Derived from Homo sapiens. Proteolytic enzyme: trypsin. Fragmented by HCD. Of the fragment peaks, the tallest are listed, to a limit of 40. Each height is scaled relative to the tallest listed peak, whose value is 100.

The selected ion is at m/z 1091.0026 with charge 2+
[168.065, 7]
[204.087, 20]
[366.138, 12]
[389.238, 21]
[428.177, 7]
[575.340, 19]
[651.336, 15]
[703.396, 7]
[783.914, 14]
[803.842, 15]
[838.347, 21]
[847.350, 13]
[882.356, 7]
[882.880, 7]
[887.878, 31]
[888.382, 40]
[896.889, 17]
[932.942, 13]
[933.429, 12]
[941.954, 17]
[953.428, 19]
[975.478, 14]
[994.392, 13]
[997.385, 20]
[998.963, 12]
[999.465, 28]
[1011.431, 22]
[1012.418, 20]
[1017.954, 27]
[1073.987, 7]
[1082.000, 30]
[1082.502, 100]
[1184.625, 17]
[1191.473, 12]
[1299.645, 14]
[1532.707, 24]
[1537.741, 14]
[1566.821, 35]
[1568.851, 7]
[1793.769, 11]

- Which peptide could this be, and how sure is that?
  {"SPDQSEHTDGHTSVQSVIEK": 0.99}

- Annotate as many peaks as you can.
  389.238 [y3] | 428.177 [b4] | 575.340 [y5] | 703.396 [y6] | 803.842 [b15²⁺] | 838.347 [b16-H2O²⁺] | 847.350 [b16²⁺] | 882.356 [b8] | 887.878 [b17-H2O²⁺] | 888.382 [b17-NH3²⁺] | 896.889 [b17²⁺] | 932.942 [y17-NH3²⁺] | 953.428 [b18²⁺] | 997.385 [b9] | 998.963 [y18²⁺] | 999.465 [y18²⁺+i] | 1017.954 [b19²⁺] | 1082.000 [p-H2O²⁺] | 1082.502 [p-NH3²⁺] | 1184.625 [y11] | 1191.473 [b11] | 1299.645 [y12] | 1537.741 [y14]

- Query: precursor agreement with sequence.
  Referenced to the computed m/z of 1091.0064, the error is -3.4 ppm.